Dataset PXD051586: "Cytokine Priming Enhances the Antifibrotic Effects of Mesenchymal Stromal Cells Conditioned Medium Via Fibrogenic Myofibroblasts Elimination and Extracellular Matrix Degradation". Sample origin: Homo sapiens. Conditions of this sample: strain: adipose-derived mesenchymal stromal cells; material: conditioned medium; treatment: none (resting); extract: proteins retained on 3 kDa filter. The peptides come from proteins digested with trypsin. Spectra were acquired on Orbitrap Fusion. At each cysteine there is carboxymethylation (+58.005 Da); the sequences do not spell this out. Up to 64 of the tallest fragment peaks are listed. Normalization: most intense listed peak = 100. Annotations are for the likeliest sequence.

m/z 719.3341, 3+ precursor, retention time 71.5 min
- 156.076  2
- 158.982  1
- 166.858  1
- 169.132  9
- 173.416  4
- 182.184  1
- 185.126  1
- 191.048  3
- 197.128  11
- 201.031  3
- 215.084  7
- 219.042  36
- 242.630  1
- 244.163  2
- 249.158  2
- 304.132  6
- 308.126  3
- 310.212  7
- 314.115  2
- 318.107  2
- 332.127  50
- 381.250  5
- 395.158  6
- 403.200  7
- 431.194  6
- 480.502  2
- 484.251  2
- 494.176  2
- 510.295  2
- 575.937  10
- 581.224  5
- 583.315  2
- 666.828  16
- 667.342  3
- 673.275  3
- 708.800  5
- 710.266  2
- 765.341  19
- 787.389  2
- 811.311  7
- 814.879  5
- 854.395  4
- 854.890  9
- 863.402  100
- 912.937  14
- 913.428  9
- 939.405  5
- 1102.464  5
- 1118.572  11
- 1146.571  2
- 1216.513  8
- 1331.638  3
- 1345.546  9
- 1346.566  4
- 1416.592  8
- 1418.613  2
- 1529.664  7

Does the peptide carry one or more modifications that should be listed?
None to report.

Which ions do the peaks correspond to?
y2 +CK at 308.13; y3 +S at 395.16; y5 +GE at 581.22; y6 +E at 710.27; y7 +T at 811.31; y8 +K at 939.41; y9 +Y at 1102.46; y10 +N at 1216.51; y11 +E at 1345.55; y11++ at 673.28; y12 +A at 1416.59; y12++ at 708.80; y13 +L at 1529.66; y13++ at 765.34; y14++ +V at 814.88; y15++ +P at 863.40; y16++ +V at 912.94; b2 +CG at 219.04; b3 +L at 332.13; b4 +V at 431.19; y15-H2O++ at 854.40; y15-NH3++ at 854.89; b2-H2O at 201.03; b3-H2O at 314.12; a2 at 191.05; a3 at 304.13; a4 at 403.20; internal-VP-CO at 169.13; internal-LA at 185.13; internal-VP at 197.13; internal-LVP at 310.21; internal-PVLA at 381.25

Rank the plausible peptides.
CGLVPVLAENYKTEGESCK
Probability: 99%